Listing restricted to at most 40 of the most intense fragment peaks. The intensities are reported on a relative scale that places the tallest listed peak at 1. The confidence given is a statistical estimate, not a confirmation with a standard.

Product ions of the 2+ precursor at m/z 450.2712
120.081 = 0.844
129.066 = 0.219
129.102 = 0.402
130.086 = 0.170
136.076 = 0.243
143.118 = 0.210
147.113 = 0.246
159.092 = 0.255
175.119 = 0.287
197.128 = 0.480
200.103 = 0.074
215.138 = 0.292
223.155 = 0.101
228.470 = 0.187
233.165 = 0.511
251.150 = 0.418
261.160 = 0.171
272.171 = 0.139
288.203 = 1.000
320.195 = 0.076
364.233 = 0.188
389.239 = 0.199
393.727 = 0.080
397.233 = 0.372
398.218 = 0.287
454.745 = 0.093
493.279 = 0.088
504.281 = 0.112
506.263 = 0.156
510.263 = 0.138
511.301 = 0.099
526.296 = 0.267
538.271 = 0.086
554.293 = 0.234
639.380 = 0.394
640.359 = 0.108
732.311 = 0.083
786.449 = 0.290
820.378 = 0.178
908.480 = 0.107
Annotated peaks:
| m/z | ion |
|---|---|
| 147.113 | y1 |
| 389.239 | y3 |
| 526.296 | y4 |
| 639.380 | y5 |
| 320.195 | y5^2 |
| 786.449 | y6 |
| 393.727 | y6^2 |
| 261.160 | b2 |
| 511.301 | b4 |
| 129.102 | y1-H2O |
| 130.086 | y1-NH3 |
| 233.165 | a2 |
| 364.233 | int. LHL |
| 398.218 | int. FLH |
| 493.279 | int. LHLE |
| 120.081 | imm(F) |
Best match: LFLHLEK (confidence 98%)
Modified residues: none
Precursor error: +0.2 ppm
Precursor neutral mass: 898.528 Da
Stretches of unproven order: L5-E6

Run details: Organism: Homo sapiens. Peptides were generated by digestion with trypsin. Which instrument and fragmentation? Orbitrap Exploris 480 and HCD.